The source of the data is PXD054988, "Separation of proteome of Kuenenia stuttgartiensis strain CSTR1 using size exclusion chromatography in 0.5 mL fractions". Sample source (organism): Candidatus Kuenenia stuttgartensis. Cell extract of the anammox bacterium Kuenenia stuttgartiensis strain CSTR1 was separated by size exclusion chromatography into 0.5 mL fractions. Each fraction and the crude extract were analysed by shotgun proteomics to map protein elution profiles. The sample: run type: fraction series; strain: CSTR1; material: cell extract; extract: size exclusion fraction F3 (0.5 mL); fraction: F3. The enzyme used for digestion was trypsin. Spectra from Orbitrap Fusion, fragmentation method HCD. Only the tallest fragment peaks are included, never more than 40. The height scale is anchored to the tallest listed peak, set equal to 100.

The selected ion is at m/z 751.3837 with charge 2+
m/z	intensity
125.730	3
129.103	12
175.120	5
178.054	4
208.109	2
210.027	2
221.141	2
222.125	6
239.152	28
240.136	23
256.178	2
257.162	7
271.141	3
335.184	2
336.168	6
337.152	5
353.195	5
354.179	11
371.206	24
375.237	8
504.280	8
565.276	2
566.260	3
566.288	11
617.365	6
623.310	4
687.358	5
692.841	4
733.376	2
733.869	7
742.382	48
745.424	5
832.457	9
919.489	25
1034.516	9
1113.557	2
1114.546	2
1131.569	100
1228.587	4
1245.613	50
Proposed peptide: QKNPDSSQIESLR (99%)
Modifications: none
Theoretical neutral mass: 1500.7532 Da
Precursor mass error: -0.3 ppm
Explained intensity: 87%
Backbone bonds with an ion: 11 of 12
Taxon: Kuenenia stuttgartiensis
Order not fixed by the main ion series: S11-L12
Fragment ions:
175.120,y1 +R
375.237,y3 +SL
504.280,y4 +E
617.365,y5 +I
745.424,y6 +Q
832.457,y7 +S
919.489,y8 +S
1034.516,y9 +D
1131.569,y10 +P
566.288,y10^2
1245.613,y11 +N
623.310,y11^2
687.358,y12^2 +K
257.162,b2 +QK
371.206,b3 +N
1113.557,y10-H2O
1114.546,y10-NH3
1228.587,y11-NH3
239.152,b2-H2O
240.136,b2-NH3
353.195,b3-H2O
354.179,b3-NH3
565.276,b5-H2O
566.260,b5-NH3
742.382,prec-H2O^2